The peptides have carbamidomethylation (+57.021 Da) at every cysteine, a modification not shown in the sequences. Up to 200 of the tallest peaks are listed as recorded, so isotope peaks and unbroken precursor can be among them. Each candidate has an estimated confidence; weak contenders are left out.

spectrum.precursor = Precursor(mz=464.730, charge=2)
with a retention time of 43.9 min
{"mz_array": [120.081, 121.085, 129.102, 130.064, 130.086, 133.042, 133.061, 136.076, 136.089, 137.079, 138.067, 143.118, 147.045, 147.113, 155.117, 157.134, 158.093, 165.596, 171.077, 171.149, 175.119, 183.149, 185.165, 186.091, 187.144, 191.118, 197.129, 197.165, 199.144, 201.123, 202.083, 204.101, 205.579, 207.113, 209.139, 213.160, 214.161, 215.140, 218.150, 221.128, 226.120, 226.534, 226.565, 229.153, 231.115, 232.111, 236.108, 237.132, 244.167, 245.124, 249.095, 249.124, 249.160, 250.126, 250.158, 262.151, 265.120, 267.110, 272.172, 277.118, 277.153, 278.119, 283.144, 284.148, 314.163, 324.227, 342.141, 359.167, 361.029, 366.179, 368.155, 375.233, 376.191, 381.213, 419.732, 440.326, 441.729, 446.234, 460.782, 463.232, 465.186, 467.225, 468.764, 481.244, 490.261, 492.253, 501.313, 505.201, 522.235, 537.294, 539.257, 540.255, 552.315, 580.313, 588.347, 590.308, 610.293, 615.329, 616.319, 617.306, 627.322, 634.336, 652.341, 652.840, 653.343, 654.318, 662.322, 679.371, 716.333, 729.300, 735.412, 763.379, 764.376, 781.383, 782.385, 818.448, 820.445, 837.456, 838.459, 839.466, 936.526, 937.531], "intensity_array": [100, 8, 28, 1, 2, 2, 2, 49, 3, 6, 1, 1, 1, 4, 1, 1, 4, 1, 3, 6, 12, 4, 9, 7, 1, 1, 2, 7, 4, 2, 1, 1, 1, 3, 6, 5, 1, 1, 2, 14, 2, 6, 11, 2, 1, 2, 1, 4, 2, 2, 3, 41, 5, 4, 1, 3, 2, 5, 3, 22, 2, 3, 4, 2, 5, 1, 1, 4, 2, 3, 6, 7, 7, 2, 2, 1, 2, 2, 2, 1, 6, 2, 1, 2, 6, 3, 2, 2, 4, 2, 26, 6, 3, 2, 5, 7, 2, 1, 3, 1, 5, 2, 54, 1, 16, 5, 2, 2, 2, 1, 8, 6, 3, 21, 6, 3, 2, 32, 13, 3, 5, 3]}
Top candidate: FELYNSR (almost certain, 99%)
Modified residues: none | Formula: C42H61N11O13 | Cleavages seen: 6 of 6 | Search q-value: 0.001 | From protein: Glycine--tRNA ligase beta subunit (glyS, A0ABX5QR21) | Protein positions: 514-520 | Taxon: Fervidobacterium changbaicum | Order not shown by the fragments: none
Fragment ions:
immonium F 120.081
immonium F 13C 121.085
immonium Y 136.076
immonium Y 13C 137.079
y1-NH3 158.093
y1 175.119
internal NS 202.083
y2-NH3 245.124
a2 249.124
internal LY-CO 249.160
a2 13C 250.126
y2 262.151
b2 277.118
internal LY 277.153
b2 13C 278.119
y3-NH3 359.167
y3 376.191
y4-NH3 522.235
y4 539.257
y5-H2O 634.336
y5 652.341
y5 13C 653.343
y6-H2O 763.379
y6-H2O 13C 764.376
y6 781.383
y6 13C 782.385

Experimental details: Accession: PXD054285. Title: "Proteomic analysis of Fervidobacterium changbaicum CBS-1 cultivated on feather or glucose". Organism: Fervidobacterium changbaicum. Sample details: strain: CBS-1; genome: CP026721. The proteins were cleaved with trypsin. The data come from Orbitrap Exploris 480.